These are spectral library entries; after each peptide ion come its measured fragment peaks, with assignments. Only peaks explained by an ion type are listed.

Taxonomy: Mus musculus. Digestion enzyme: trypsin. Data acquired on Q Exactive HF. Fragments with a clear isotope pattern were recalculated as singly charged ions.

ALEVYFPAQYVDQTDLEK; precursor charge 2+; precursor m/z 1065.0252
(147.112, 111) [y1]|(157.133, 693) [a2]|(169.097, 121) [PA internal]|(185.128, 920) [b2]|(201.123, 177) [EV-CO internal]|(229.118, 227) [EV internal]|(235.144, 185) [VY-CO internal]|(243.133, 134) [LE internal]|(244.093, 78) [DQ internal]|(258.144, 82) [y2-H2O]|
(263.139, 183) [VY internal]|(283.143, 146) [YF-CO internal]|(292.128, 80) [QY internal]|(297.154, 401) [PAQ internal]|(311.137, 179) [YF internal]|(314.171, 1000) [b3]|(342.202, 155) [LEV internal]|(374.171, 188) [EVY-H2O internal]|(385.244, 75) [a4]|(389.237, 89) [y3]|
(392.184, 125) [EVY internal]|(413.239, 399) [b4]|(460.222, 229) [PAQY internal]|(504.269, 141) [y4]|(559.284, 118) [PAQYV internal]|(605.312, 171) [y5]|(674.314, 188) [PAQYVD internal]|(733.375, 207) [y6]|(848.399, 431) [y7]|(947.468, 203) [y8]|
(1110.527, 260) [y9]|(1309.611, 137) [y11]|(1406.675, 711) [y12]|(1407.689, 812) [y12+i]|(1553.747, 369) [y13]
Match probability: 0.99

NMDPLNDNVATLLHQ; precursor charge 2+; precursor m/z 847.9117
(147.075, 389) [y1]|(218.095, 281) [a2]|(229.064, 694) [b2-NH3]|(246.090, 823) [b2]|(284.134, 1000) [y2]|(325.186, 254) [PLN internal]|(329.146, 147) [DNV internal]|(361.116, 402) [b3]|(397.219, 325) [y3]|(440.212, 254) [DPLN internal]|
(510.302, 182) [y4]|(611.351, 350) [y5]|(653.322, 162) [PLNDNV internal]|(667.853, 174) [y12²⁺]|(682.386, 507) [y6]|(1334.693, 237) [y12]
Match probability: 0.99